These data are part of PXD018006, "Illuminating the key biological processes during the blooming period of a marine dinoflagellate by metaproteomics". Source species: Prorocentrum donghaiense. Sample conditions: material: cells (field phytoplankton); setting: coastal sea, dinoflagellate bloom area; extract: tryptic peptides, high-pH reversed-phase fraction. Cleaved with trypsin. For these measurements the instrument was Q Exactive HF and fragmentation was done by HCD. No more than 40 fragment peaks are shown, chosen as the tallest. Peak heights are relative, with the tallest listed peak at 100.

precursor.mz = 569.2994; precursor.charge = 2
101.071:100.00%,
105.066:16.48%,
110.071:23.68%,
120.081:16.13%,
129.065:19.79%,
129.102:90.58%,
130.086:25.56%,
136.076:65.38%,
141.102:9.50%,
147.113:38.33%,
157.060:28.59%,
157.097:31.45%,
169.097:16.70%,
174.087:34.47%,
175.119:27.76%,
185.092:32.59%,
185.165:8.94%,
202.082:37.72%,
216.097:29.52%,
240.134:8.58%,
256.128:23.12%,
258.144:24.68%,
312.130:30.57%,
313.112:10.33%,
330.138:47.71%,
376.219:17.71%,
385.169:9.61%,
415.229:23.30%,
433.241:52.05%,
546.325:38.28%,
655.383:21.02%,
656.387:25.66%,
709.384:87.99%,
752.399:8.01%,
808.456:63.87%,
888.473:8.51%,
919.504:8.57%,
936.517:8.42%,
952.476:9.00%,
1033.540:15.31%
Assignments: 147.113: y1 +K, 376.219: y3 +TQ, 433.241: y4 +G, 546.325: y5 +L, 709.384: y6 +Y, 808.456: y7 +V, 936.517: y8 +Q, 202.082: b2 +NS, 330.138: b3 +Q, 129.102: y1-H2O, 130.086: y1-NH3, 258.144: y2-NH3, 415.229: y4-H2O, 312.130: b3-H2O, 313.112: b3-NH3, 174.087: a2, 216.097: int SQ, 101.071: immonium Q, 136.076: immonium Y
Suggested sequence: NSQVYLGTQK (very strong)
Monoisotopic mass: 1136.5826 Da
Error: +1.5 ppm
Protein: Acetyl-CoA carboxylase (PCOR1329_LOCUS80210, A0ABN9XVH8)